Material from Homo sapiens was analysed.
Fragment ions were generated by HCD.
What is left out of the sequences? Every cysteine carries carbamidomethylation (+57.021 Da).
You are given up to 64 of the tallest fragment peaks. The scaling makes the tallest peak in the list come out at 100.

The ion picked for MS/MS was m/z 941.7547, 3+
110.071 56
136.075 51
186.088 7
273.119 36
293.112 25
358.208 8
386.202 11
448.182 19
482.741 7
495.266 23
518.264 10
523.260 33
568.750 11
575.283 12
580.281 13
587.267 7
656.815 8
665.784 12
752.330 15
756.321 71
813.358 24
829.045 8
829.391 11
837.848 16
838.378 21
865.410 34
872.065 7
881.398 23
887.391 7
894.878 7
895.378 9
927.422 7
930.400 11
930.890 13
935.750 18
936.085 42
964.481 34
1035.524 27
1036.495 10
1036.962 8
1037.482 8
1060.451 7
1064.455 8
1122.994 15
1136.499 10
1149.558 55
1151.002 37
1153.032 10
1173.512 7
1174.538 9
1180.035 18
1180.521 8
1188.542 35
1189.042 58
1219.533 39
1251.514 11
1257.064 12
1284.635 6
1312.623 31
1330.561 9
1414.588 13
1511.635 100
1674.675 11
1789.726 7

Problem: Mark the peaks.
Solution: 110.071 [imm. H], 136.075 [imm. Y], 186.088 [int AN], 273.119 [b3], 293.112 [y2-H2O], 358.208 [a4], 386.202 [b4], 448.182 [y3], 482.741 [b10(2+)], 495.266 [a5], 518.264 [b11(2+)], 523.260 [b5], 568.750 [y10(2+)], 575.283 [b12(2+)], 580.281 [b6], 656.815 [b13(2+)], 752.330 [b8], 756.321 [y13(2+)], 837.848 [y14(2+)], 865.410 [b9], 894.878 [y15(2+)], 895.378 [y15(2+)+i], 930.400 [y16(2+)], 935.750 [precursor-H2O(3+)], 936.085 [precursor-NH3(3+)], 964.481 [b10], 1035.524 [b11], 1037.482 [b19(2+)], 1136.499 [y10], 1149.558 [b12], 1151.002 [y21(2+)], 1153.032 [b22(2+)], 1180.035 [b23-NH3(2+)], 1188.542 [b23(2+)], 1189.042 [b23(2+)+i], 1219.533 [y22(2+)], 1251.514 [y11], 1257.064 [b24(2+)], 1284.635 [a13], 1312.623 [b13], 1414.588 [y12], 1511.635 [y13]

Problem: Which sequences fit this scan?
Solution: SANLHGGDLVANYPYDETRSGSAHEY
ID confidence: 99%